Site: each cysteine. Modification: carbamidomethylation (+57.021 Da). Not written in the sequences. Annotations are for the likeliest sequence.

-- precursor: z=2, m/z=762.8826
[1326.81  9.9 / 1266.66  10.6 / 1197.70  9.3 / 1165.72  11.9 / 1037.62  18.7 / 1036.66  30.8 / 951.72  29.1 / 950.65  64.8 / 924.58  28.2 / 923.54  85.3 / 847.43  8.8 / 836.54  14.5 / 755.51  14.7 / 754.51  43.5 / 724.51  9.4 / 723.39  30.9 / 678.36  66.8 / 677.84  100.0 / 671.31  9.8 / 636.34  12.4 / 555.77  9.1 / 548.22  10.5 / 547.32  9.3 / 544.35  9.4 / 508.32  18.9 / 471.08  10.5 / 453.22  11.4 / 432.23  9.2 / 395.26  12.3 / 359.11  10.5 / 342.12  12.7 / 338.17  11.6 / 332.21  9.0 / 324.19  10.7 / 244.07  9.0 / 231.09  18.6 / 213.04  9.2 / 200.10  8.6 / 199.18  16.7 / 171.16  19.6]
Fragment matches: 338.17 y(2) +YR, 508.32 y(4) +AV, 636.34 y(5) +Q, 723.39 y(6) +S, 836.54 y(7) +L, 923.54 y(8) +S, 1036.66 y(9) +L, 1165.72 y(10) +E, 1266.66 y(11) +T, 453.22 y(8)-H2O^2+, 342.12 b(3)-H2O, 471.08 b(4)-H2O, 671.31 b(6)-H2O, 231.09 a(2), 332.21 a(3), 724.51 y(6) M+1, 924.58 y(8) M+1, 1037.62 y(9) M+1
Best candidate: EETELSLSQAVYR (firm)
Modified residues: none; Chemical formula: C65H105N17O25; Calculated monoisotopic mass: 1523.7468 Da; Precursor mass error: +2.6 ppm; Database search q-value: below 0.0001

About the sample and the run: Sample source (organism): Nitrosopumilus maritimus SCM1. The sample: strain: SCM1; material: whole cells; medium: trace metal clean medium with 1 mM ammonia. The proteins underwent trypsin digestion. What were the spectra measured on? Orbitrap Fusion. Fragment tolerance: 0.5 m/z.